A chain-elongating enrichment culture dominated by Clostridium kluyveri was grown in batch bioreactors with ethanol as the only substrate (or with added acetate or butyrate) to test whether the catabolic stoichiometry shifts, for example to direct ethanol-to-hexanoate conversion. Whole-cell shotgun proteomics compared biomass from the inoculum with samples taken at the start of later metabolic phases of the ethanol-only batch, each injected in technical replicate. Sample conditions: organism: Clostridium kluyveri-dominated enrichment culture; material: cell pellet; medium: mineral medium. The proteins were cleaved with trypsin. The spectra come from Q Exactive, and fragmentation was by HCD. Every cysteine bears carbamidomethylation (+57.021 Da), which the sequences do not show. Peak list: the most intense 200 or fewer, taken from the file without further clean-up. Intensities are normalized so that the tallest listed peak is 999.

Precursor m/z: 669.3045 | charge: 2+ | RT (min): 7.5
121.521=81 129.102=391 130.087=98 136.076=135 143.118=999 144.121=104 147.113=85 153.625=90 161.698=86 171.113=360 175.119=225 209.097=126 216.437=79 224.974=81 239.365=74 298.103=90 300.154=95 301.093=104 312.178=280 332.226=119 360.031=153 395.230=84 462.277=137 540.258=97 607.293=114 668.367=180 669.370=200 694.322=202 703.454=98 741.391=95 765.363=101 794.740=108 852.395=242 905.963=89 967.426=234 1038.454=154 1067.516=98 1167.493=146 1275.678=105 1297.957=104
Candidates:
#1 GIEADSASCDGKK [99%]
Modified residues: only the fixed ones; Error: +1.2 ppm; Matched intensity: 53%; Neutral mass: 1336.594 Da; Peptide ends: one end was not made by the enzyme; Residues whose order the peaks leave open: G1-I2, C9-D10, G11-K12
Peak labels:
m/z 147.113: y1+
m/z 332.226: y3+
m/z 607.293: y5+
m/z 694.322: y6+
m/z 765.363: y7+
m/z 852.395: y8+
m/z 967.426: y9+
m/z 1038.454: y10+
m/z 1167.493: y11+
m/z 171.113: b2+
m/z 300.154: b3+
m/z 129.102: y1-H2O+
m/z 130.087: y1-NH3+
m/z 143.118: a2+
m/z 144.121: a2+ iso1